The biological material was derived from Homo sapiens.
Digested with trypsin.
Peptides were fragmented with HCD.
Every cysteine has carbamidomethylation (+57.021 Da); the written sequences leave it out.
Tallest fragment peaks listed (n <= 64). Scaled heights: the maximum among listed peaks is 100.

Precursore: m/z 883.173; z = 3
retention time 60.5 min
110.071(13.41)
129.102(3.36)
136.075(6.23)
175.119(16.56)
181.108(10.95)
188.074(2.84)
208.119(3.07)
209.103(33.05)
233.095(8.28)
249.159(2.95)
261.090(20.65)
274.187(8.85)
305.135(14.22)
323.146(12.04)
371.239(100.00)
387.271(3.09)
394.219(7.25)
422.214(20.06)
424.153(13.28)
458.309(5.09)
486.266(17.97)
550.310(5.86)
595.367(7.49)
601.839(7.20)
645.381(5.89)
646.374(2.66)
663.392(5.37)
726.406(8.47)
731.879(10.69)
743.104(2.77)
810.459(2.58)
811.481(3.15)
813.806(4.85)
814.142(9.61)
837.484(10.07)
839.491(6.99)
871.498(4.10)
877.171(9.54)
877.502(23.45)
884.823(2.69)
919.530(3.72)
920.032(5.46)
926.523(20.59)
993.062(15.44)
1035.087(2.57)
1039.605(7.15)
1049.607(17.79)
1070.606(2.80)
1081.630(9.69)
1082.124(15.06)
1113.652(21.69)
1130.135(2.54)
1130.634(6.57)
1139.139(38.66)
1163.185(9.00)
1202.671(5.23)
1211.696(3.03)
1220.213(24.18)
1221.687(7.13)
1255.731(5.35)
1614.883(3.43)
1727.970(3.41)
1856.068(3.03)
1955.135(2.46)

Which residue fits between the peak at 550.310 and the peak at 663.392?
Observed 113.082, residue mass 113.084, matched to leucine or isoleucine (L/I).

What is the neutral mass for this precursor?
2646.497 Da, which is the difference m/z − 1.00728 multiplied by 3.

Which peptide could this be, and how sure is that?
HANVKIFSEKLLLLLNRGDDPVR
Probability correct: 0.99

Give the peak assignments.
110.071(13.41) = immonium H
129.102(3.36) = ?
136.075(6.23) = ?
175.119(16.56) = y1
181.108(10.95) = a2
188.074(2.84) = ?
208.119(3.07) = ?
209.103(33.05) = b2
233.095(8.28) = ?
249.159(2.95) = ?
261.090(20.65) = ?
274.187(8.85) = y2
305.135(14.22) = b3-H2O
323.146(12.04) = b3
371.239(100.00) = y3
387.271(3.09) = ?
394.219(7.25) = a4
422.214(20.06) = b4
424.153(13.28) = ?
458.309(5.09) = ?
486.266(17.97) = y4
550.310(5.86) = b5
595.367(7.49) = ?
601.839(7.20) = ?
645.381(5.89) = b6-H2O
646.374(2.66) = ?
663.392(5.37) = b6
726.406(8.47) = ?
731.879(10.69) = ?
743.104(2.77) = ?
810.459(2.58) = b7
811.481(3.15) = ?
813.806(4.85) = y21^3
814.142(9.61) = y21^3 iso1
837.484(10.07) = y22^3
839.491(6.99) = ?
871.498(4.10) = ?
877.171(9.54) = precursor-H2O^3
877.502(23.45) = precursor-NH3^3
884.823(2.69) = ?
919.530(3.72) = y16^2
920.032(5.46) = y16^2 iso1
926.523(20.59) = ?
993.062(15.44) = y17^2
1035.087(2.57) = ?
1039.605(7.15) = ?
1049.607(17.79) = y18^2
1070.606(2.80) = ?
1081.630(9.69) = b19^2
1082.124(15.06) = b19^2 iso1
1113.652(21.69) = y19^2
1130.135(2.54) = b20-H2O^2
1130.634(6.57) = b20-NH3^2
1139.139(38.66) = b20^2
1163.185(9.00) = y20^2
1202.671(5.23) = ?
1211.696(3.03) = y21-NH3^2
1220.213(24.18) = y21^2
1221.687(7.13) = ?
1255.731(5.35) = y22^2
1614.883(3.43) = ?
1727.970(3.41) = ?
1856.068(3.03) = ?
1955.135(2.46) = ?